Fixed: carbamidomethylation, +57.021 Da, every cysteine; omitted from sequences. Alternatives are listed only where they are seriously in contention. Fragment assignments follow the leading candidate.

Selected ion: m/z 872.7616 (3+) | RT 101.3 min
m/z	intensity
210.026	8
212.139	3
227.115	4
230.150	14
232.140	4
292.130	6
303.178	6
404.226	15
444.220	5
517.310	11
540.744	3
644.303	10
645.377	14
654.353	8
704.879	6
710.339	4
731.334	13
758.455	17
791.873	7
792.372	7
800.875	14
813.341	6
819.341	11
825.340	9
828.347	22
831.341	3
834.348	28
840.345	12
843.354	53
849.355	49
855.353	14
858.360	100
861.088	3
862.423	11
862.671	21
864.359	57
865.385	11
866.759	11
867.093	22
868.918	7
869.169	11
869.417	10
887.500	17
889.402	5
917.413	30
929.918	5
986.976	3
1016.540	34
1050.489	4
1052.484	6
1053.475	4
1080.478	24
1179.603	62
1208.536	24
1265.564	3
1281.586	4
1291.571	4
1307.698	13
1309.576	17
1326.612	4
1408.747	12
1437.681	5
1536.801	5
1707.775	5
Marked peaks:
- 232.140: y2
- 303.178: y3
- 404.226: y4
- 517.310: y5
- 758.455: y7
- 887.500: y8
- 1016.540: y9
- 1179.603: y10
- 1307.698: y11
- 654.353: y11²⁺
- 1408.747: y12
- 704.879: y12²⁺
- 1536.801: y13
- 444.220: b4
- 644.303: b6
- 731.334: b7
- 917.413: b8
- 1080.478: b9
- 540.744: b9²⁺
- 1208.536: b10
- 1309.576: b11
- 1437.681: b12
- 800.875: b13²⁺
- 929.918: b15²⁺
- 1050.489: b17²⁺
- 227.115: b2-NH3
- 1291.571: b11-H2O
- 710.339: b12-H2O²⁺
- 791.873: b13-H2O²⁺
- 1052.484: a9
- 1281.586: a11
- 866.759: precursor-H2O³⁺
- 867.093: precursor-NH3³⁺
- 212.139: internal TK-H2O
- 230.150: internal TK
- 292.130: internal YQ
- 792.372: b13-H2O²⁺ isotope
Proposed sequence: SRAEAESWYQTKYEELQITAGR
Conf.: confident, 99%
Alternatives: none in contention
Mods: none
Elemental formula: C114H174N32O39
Calculated mass: 2615.2616 Da
Error: +0.5 ppm
Share of listed intensity explained: 48%
Bond coverage: 15 of 21
Precursor neutral mass: 2615.263 Da

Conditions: Sampled organism(s): Homo sapiens. Sample conditions: material: reconstructed human epidermis. Proteolysis was carried out with trypsin. The spectra were recorded on Q Exactive HF.